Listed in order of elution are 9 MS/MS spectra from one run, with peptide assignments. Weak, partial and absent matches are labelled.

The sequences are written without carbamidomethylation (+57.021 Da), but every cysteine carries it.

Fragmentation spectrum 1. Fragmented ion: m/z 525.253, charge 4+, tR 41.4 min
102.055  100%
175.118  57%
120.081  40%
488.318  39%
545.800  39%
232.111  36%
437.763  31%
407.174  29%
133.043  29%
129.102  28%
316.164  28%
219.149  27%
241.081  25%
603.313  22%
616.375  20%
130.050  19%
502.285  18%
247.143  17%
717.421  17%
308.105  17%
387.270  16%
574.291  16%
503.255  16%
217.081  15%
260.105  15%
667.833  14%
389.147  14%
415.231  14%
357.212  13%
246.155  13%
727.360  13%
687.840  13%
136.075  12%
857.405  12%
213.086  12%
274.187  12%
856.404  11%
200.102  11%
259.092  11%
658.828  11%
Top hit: VFCVEEEDSESSLQKRR
Est. probability: 99%
Could also be: -
Modifications: only the fixed ones
Theoretical neutral mass: 2096.9797 Da
Intensity explained: 50%
Organism: Homo sapiens
Residues whose order the peaks leave open: V1-F2, V4-E6, S11-R16
Peak labels:
102.055: E immonium
120.081: F immonium
133.043: C(cam) immonium
175.118: y1
219.149: a2
247.143: b2
389.147: int CVE
407.174: b3
437.763: y7 2+
502.285: y8 2+
545.800: y9 2+
603.313: y10 2+
658.828: y11-H2O 2+
667.833: y11 2+

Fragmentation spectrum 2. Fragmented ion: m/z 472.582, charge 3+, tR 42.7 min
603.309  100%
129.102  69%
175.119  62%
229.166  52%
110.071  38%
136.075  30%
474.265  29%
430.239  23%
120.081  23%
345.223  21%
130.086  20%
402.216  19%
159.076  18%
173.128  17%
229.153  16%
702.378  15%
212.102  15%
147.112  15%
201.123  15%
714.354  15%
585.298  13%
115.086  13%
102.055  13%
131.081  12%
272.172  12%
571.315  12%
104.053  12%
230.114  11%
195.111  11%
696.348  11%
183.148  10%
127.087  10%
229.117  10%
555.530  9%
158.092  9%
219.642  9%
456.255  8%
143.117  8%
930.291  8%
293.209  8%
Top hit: CKIPNTVEEAVR
Est. probability: 98%
Could also be: -
Modifications: only the fixed ones
Theoretical neutral mass: 1414.7238 Da
Intensity explained: 38%
Organism: Homo sapiens
Residues whose order the peaks leave open: C1-I3, P4-T6, A10-V11
Peak labels:
102.055: E immonium
158.092: y1-NH3
175.119: y1
345.223: y3
402.216: b3
456.255: y4-H2O
474.265: y4
585.298: y5-H2O
603.309: y5
696.348: b6-H2O
702.378: y6
714.354: b6

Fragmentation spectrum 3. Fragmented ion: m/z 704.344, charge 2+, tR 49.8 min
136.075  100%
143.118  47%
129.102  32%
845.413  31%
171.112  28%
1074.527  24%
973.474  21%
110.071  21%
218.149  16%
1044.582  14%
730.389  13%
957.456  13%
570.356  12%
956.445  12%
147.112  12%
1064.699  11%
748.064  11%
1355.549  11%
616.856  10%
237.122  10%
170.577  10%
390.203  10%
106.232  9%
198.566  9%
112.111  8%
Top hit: AVYTQDCPLAAAK
Est. probability: 90%
Could also be: -
Modifications: only the fixed ones
Theoretical neutral mass: 1406.6864 Da
Intensity explained: 73%
Organism: Homo sapiens
Residues whose order the peaks leave open: A1-V2, P8-A11
Peak labels:
129.102: y1-H2O
136.075: Y immonium
143.118: a2
147.112: y1
171.112: b2
218.149: y2
570.356: y6
730.389: y7
845.413: y8
956.445: y9-NH3
957.456: y9-NH3 M+1
973.474: y9
1074.527: y10

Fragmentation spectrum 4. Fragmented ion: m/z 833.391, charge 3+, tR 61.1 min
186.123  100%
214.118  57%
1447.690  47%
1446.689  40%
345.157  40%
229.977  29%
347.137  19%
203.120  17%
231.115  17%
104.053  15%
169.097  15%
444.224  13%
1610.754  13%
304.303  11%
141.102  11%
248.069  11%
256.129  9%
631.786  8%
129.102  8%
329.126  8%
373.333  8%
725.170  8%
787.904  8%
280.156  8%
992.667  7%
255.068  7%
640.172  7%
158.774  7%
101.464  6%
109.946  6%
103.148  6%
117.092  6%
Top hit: NVMVVSCVYPSSEKNNSNSLNR
Est. probability: 60%
Could also be: other (confidence 40%)
Peak labels:
104.053: M immonium
186.123: a2
203.120: int VM-CO
214.118: b2
231.115: int VM
248.069: int SC
329.126: int VSC-H2O
345.157: b3
347.137: int VSC
444.224: b4
1446.689: y13
1447.690: y13 M+1

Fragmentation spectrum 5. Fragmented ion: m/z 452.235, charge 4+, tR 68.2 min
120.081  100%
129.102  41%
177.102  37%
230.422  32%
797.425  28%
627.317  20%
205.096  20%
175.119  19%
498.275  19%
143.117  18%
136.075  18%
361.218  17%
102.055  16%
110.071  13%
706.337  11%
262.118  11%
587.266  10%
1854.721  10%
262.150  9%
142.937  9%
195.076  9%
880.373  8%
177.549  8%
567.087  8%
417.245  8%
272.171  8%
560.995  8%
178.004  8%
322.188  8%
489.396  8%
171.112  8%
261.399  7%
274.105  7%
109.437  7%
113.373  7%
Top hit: FKVSDEVGFGLEHVSR
Est. probability: 90%
Could also be: -
Modifications: none
Theoretical neutral mass: 1804.9108 Da
Intensity explained: 60%
Organism: Homo sapiens
Residues whose order the peaks leave open: F1-E6, V7-F9, G10-L11
Peak labels:
102.055: E immonium
110.071: H immonium
120.081: F immonium
143.117: int GL-CO
171.112: int GL
175.119: y1
177.102: int GF-CO
205.096: int GF
262.118: int GFG
262.150: y2
361.218: y3
498.275: y4
627.317: y5
706.337: b6
797.425: y7

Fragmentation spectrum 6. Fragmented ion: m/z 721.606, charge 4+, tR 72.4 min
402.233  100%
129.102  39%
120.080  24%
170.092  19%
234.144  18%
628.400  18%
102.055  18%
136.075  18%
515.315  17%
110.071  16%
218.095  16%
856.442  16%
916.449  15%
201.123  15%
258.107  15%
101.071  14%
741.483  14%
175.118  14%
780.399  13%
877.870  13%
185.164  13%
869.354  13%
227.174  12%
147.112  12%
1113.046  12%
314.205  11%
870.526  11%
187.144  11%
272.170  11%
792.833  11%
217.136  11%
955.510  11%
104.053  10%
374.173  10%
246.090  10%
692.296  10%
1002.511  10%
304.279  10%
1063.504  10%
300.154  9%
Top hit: CRNGPGFHNDIDSNSTIQEILIPASK
Est. probability: 90%
Could also be: -
Modifications: only the fixed ones
Theoretical neutral mass: 2882.3981 Da
Intensity explained: 58%
Organism: Homo sapiens
Residues whose order the peaks leave open: C1-D12, S13-N14, S15-Q18, P23-A24
Peak labels:
101.071: Q immonium
102.055: E immonium
110.071: H immonium
120.080: F immonium
129.102: y1-H2O
147.112: y1
227.174: int IL
234.144: y2
258.107: int QE
402.233: y4
515.315: y5
628.400: y6
692.296: b12 2+
741.483: y7
792.833: b14 2+
870.526: y8
877.870: b16-H2O 2+
1113.046: y20-NH3 2+

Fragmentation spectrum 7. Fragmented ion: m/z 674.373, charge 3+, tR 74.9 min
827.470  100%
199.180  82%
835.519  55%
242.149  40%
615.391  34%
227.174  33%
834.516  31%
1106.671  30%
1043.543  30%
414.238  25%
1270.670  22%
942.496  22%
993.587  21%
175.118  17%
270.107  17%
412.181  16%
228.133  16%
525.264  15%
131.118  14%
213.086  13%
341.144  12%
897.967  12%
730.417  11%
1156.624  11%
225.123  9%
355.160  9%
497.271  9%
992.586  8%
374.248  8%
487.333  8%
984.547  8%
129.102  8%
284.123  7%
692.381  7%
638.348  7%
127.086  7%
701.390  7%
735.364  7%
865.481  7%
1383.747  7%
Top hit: LLGPDAAINLTDPDGALAKR
Est. probability: 99%
Could also be: -
Modifications: none
Theoretical neutral mass: 2020.0953 Da
Intensity explained: 71%
Organism: Homo sapiens
Residues whose order the peaks leave open: G3-A7, G15-A16, A18-K19
Peak labels:
175.118: y1
199.180: a2
213.086: int PD
227.174: b2
228.133: int IN
242.149: int GAL
270.107: int GPD
284.123: int PDA
341.144: int GPDA
355.160: int PDAA
374.248: y3
414.238: y8 2+
487.333: y4
525.264: int PDGALA
615.391: y6
638.348: b7
692.381: y13 2+
730.417: y7
827.470: y8
865.481: b9
897.967: y18 2+
942.496: y9
1043.543: y10
1156.624: y11
1270.670: y12
1383.747: y13

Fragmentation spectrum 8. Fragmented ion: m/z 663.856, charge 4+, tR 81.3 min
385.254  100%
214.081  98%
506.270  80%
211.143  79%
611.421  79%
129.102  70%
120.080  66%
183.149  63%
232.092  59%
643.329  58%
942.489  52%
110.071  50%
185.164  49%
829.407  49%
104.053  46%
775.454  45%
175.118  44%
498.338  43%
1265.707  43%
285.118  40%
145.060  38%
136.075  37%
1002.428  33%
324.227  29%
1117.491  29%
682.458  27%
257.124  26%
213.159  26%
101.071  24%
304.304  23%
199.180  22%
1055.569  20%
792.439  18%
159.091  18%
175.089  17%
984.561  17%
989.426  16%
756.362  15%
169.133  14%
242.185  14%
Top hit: SGSAPILKCPTQFPLILWHPYAR
Est. probability: 90%
Could also be: -
Modifications: only the fixed ones
Theoretical neutral mass: 2651.4046 Da
Intensity explained: 57%
Organism: Homo sapiens
Residues whose order the peaks leave open: S1-G2, A4-F13, P14-L15, P20-A22
Peak labels:
101.071: Q immonium
110.071: H immonium
120.080: F immonium
136.075: Y immonium
145.060: b2
159.091: W immonium
175.118: y1
183.149: int PI-CO
211.143: int PI
214.081: b3-H2O
232.092: b3
242.185: int LK
285.118: b4-H2O
324.227: int PIL
506.270: y4
643.329: y5
829.407: y6
942.489: y7
1055.569: y8
1265.707: y10

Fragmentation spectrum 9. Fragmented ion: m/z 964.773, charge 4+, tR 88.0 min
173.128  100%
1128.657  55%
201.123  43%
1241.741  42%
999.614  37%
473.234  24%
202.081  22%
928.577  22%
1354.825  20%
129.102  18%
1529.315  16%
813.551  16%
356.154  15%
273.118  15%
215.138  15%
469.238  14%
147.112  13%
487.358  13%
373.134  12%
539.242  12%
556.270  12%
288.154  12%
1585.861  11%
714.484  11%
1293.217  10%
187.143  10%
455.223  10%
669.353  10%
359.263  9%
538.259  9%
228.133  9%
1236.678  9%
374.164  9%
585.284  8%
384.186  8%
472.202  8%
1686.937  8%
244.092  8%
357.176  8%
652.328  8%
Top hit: SLSNATIINEEVLNAMLKEVCTALLEADVNIKLVK
Est. probability: 90%
Could also be: -
Modifications: only the fixed ones
Theoretical neutral mass: 3855.0737 Da
Intensity explained: 87%
Organism: Homo sapiens
Residues whose order the peaks leave open: S1-L2, N4-A5, T6-V12, N14-V20, C21-A23, N30-I31, L33-V34
Peak labels:
129.102: y1-H2O
147.112: y1
173.128: a2
187.143: int TI-CO
201.123: b2
202.081: int SN
215.138: int TI
228.133: int IN
244.092: int NE
273.118: int SNA
288.154: b3
357.176: int INE
359.263: y3
373.134: int NEE
374.164: int SNAT
384.186: b4-H2O
455.223: b5-H2O
472.202: int NEEV
473.234: b5
487.358: y4
556.270: b6-H2O
669.353: b7-H2O
714.484: y6
813.551: y7
928.577: y8
999.614: y9
1128.657: y10
1236.678: y22 2+
1241.741: y11
1293.217: y23 2+
1354.825: y12
1686.937: y15

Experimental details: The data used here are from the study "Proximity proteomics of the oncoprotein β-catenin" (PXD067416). Source species: Homo sapiens. Recorded for this sample: strain: HEK293T; material: cells, streptavidin pull-down of biotinylated proteins; treatment: biotin; dose: 500 µM biotin; time: 3 h biotin labelling; medium: DMEM with 10% fetal bovine serum. Enzyme: trypsin. Mass spectrometer LTQ Orbitrap Velos, fragmentation HCD.